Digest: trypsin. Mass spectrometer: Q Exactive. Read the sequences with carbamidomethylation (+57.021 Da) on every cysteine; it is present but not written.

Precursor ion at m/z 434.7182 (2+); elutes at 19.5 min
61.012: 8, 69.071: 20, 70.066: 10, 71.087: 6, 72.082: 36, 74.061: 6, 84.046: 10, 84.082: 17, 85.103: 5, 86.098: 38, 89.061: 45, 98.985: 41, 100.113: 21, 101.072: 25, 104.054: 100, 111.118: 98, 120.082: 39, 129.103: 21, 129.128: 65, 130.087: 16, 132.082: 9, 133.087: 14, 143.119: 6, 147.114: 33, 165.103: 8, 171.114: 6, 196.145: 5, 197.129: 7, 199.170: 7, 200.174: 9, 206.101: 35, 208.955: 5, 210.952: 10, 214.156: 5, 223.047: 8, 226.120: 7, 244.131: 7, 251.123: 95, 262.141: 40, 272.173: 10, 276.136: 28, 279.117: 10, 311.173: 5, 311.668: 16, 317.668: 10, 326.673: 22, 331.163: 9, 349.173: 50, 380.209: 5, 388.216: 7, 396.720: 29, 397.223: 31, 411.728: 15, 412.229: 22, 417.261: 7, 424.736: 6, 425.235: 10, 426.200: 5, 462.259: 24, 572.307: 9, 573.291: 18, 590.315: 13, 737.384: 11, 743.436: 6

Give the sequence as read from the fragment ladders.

With m/z 434.7182 and charge 2+, the precursor has a neutral mass of 867.422 Da.

y series (read from the C-terminus; start 19.018, water plus a proton):
y1 147.114: +128.096 = K
y2 262.141: +115.027 = D
y3 349.173: +87.032 = S
y4 462.259: +113.086 = L/I
y5 590.315: +128.056 = Q
y6 737.384: +147.069 = F
From the last y ion to the intact peptide (MH+): 131.05 = M

The matched peptide reads MFQISDK and has a calculated mass of 867.416 Da. The steps do not tell L from I, so the letters chosen there are not shown by the ladders.

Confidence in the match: 0.99
Explained peaks: y1 = 147.114, y2 = 262.141, y3 = 349.173, y4 = 462.259, y5 = 590.315, y6 = 737.384, b2 = 279.117, y1-H2O = 129.103, y1-NH3 = 130.087, y2-H2O = 244.131, y3-H2O = 331.163, y5-H2O = 572.307, y5-NH3 = 573.291, a2 = 251.123, parent-NH3^2 = 426.200, immonium Q-NH3 = 84.046, immonium K-NH3 = 84.082, immonium L/I = 86.098, immonium Q = 101.072, immonium M = 104.054, immonium F = 120.082